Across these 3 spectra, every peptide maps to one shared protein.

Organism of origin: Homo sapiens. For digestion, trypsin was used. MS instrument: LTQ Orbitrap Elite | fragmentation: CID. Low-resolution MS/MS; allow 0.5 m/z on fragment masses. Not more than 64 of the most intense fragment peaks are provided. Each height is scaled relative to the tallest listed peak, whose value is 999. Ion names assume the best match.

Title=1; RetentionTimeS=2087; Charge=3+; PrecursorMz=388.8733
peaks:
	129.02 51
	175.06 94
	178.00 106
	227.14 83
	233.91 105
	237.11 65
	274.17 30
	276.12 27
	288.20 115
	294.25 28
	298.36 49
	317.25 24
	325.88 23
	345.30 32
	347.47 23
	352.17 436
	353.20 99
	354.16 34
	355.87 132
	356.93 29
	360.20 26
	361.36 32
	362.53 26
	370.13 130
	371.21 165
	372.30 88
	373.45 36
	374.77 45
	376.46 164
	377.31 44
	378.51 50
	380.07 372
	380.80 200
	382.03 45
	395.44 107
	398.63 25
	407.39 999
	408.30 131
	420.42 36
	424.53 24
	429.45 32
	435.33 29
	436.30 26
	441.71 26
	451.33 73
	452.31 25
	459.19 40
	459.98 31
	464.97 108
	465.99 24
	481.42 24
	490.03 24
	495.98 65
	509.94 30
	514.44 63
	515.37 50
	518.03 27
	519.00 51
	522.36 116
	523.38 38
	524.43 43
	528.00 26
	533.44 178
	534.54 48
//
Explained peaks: 237.11 = b2, 294.25 = y2, 352.17 = b3, 353.20 = b3 isotope, 380.07 = b6++, 407.39 = y3 or y6++, 464.97 = y7++, 522.36 = y4, 523.38 = y4 isotope, 533.44 = y8++
Candidate peptides:
- VHDYKDIFK, probability 99%

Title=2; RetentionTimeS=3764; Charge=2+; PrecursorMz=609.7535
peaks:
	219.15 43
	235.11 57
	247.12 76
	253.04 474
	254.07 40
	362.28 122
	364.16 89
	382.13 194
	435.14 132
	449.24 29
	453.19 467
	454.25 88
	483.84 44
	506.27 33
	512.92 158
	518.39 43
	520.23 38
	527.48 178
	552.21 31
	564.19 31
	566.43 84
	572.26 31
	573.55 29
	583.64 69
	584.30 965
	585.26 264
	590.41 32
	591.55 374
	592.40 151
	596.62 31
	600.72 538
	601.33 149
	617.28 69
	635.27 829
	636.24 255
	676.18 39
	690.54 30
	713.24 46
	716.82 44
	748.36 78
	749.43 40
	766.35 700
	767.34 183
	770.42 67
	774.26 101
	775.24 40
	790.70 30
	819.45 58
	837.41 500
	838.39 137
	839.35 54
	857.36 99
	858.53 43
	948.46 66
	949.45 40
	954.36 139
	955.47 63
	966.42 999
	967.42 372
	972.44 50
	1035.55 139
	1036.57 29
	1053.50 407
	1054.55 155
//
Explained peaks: 219.15 = a2, 235.11 = y2-H2O, 247.12 = b2, 253.04 = y2, 362.28 = b3, 364.16 = y3-H2O, 382.13 = y3, 435.14 = y4-H2O, 449.24 = b4, 453.19 = y4, 454.25 = y4 isotope, 506.27 = b5, 584.30 = y5, 585.26 = y5 isotope, 600.72 = parent-H2O++, 617.28 = b6-H2O, 635.27 = b6, 636.24 = b6 isotope, 713.24 = y6, 748.36 = b7-H2O, 749.43 = b7-H2O isotope, 766.35 = b7, 767.34 = b7 isotope, 770.42 = y7, 819.45 = b8-H2O, 837.41 = b8, 838.39 = b8 isotope, 857.36 = y8, 858.53 = y8 isotope, 948.46 = b9-H2O, 949.45 = b9-H2O isotope, 954.36 = y9-H2O, 955.47 = y9-H2O isotope, 966.42 = b9, 967.42 = b9 isotope, 972.44 = y9, 1053.50 = b10, 1054.55 = b10 isotope
Candidate peptides:
- FVDSGEMAESF, probability 99%

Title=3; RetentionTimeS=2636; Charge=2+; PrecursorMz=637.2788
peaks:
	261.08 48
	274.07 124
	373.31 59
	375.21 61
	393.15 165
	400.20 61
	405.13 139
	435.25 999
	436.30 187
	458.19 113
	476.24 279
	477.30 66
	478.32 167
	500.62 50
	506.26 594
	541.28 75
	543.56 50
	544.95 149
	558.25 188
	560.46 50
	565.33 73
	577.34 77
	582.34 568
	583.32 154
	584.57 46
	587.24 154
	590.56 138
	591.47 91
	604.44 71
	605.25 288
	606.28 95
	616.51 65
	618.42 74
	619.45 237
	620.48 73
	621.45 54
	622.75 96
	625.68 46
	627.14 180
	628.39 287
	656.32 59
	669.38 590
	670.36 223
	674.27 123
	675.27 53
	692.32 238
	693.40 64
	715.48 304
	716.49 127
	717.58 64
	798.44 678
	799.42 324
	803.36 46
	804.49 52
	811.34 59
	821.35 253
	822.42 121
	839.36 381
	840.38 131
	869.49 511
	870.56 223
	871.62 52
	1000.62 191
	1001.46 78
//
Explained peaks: 274.07 = b3, 405.13 = b4, 435.25 = y3, 436.30 = y3 isotope, 458.19 = b5-H2O, 476.24 = b5, 477.30 = b5 isotope, 577.34 = a6, 582.34 = y4, 583.32 = y4 isotope, 587.24 = b6-H2O, 605.25 = b6, 606.28 = b6 isotope, 628.39 = parent-H2O++, 669.38 = y5, 670.36 = y5 isotope, 674.27 = b7-H2O, 692.32 = b7, 693.40 = b7 isotope, 798.44 = y6, 799.42 = y6 isotope, 811.34 = a8, 821.35 = b8-H2O, 822.42 = b8-H2O isotope, 839.36 = b8, 840.38 = b8 isotope, 869.49 = y7, 870.56 = y7 isotope, 1000.62 = y8, 1001.46 = y8 isotope
Candidate peptides:
- SGEMAESFPYR, probability 99%

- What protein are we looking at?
  Histone acetyltransferase p300 (EP300, Q09472).